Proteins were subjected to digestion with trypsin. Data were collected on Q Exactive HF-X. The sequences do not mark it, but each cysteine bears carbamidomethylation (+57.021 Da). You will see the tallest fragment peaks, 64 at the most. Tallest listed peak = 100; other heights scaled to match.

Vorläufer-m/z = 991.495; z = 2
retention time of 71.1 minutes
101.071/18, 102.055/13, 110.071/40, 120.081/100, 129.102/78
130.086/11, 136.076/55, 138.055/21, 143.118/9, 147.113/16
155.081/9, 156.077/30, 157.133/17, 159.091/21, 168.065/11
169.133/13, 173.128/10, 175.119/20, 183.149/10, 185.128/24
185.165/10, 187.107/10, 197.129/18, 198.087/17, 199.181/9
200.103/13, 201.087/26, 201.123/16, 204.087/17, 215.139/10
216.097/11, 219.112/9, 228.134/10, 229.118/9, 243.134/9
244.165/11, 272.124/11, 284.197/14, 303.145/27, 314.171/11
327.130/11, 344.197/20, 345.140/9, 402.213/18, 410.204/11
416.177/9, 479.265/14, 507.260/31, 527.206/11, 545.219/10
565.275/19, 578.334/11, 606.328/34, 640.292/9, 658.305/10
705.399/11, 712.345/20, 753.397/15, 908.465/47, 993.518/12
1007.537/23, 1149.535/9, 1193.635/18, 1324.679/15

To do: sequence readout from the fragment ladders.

The precursor at m/z 991.495, charge 2+, has a neutral mass of 1980.975 Da.

y ladder, starting at 19.018 for water plus a proton, read from the C-terminus:
y1 156.077: +137.059 = H
y2 303.145: +147.068 = F
y3 402.213: +99.068 = V
y4 565.275: +163.062 = Y
y5 712.345: +147.070 = F
y7 908.465: +196.120 = possibly P + V (order not shown)
y8 1007.537: +99.072 = V
y 1193.635: +186.098 = possibly W, or S + V (order not shown)
y 1324.679: +131.044 = M
Subtracting the last y ion from MH+: 657.30 = an open gap

b series | from N-terminus | start H+ (1.007):
b 216.097: +215.090 = possibly N + T, or Q + S (order not shown)
b 345.140: +129.043 = E
b 416.177: +71.037 = A
b 545.219: +129.042 = E
b 658.305: +113.086 = L/I

Reading, N- to C-terminus: <gap 215.090>EAELM<gap 186.098>V<gap 196.120>FYVFH (unresolved stretches are given as masses). Leu and Ile weigh the same, so both are written L.

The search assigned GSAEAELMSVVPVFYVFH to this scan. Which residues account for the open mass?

GSA weighs 215.091, for the gap of 215.090.
SV weighs 186.100, for the gap of 186.098.
PV weighs 196.121, for the gap of 196.120.
The whole peptide comes to 1980.966 Da, against 1980.975 measured.

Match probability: 99%
Peak identities: y1 156.077; y2 303.145; y3 402.213; y4 565.275; y5 712.345; y7 908.465; y8 1007.537; y10 1193.635; y11 1324.679; b3 216.097; b4 345.140; b5 416.177; b6 545.219; b7 658.305; b3-H2O 198.087; b4-H2O 327.130; b6-H2O 527.206; b7-H2O 640.292; internal-VP-CO 169.133; internal-SV 187.107; internal-VP 197.129; internal-AE 201.087; internal-EL-CO 215.139; internal-EL 243.134; internal-AEA 272.124; internal-AEL 314.171; internal-PVF 344.197; internal-VFY 410.204; internal-PVFY 507.260; internal-PVFYV 606.328; internal-PVFYVF 753.397; immonium E 102.055; immonium H 110.071; immonium F 120.081; immonium Y 136.076